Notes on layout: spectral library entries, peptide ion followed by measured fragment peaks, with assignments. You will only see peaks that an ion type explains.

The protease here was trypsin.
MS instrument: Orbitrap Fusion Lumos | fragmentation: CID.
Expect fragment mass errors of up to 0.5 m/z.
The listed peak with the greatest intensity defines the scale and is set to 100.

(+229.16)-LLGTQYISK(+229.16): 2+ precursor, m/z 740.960
315.3 19 a1
343.3 17 b1
376.4 14 y1
456.3 16 b2
463.5 19 y2
513.3 10 b3
576.3 22 y3
614.4 23 b4
724.7 32 b5-H2O
732.0 100 p-H2O^2
905.7 13 b6
1018.5 9 b7
1025.5 47 y7
1105.6 11 b8
1138.7 36 y8
Chance of being right: 0.98

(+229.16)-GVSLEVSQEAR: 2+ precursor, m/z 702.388
246.2 10 y2
287.3 16 b1
345.1 7 y6^2
386.3 10 b2
473.4 6 b3
590.3 13 y5
689.2 22 y6
693.5 100 p-H2O^2
715.4 41 b5
814.5 23 b6
818.5 9 y7
1018.5 26 y9
1029.5 10 b8
1158.8 35 b9
Chance of being right: 0.99

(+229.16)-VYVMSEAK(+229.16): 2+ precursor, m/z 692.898
301.3 17 a1
329.4 44 b1
376.3 20 y1
447.4 46 y2
492.4 66 b2
563.4 41 a3
576.3 34 y3
591.4 58 b3
646.4 85 y4-NH3
663.3 73 y4
683.8 63 p-H2O^2
722.3 26 b4
794.4 80 y5
809.3 24 b5
893.5 31 y6
938.4 43 b6
1056.6 100 y7
Chance of being right: 0.99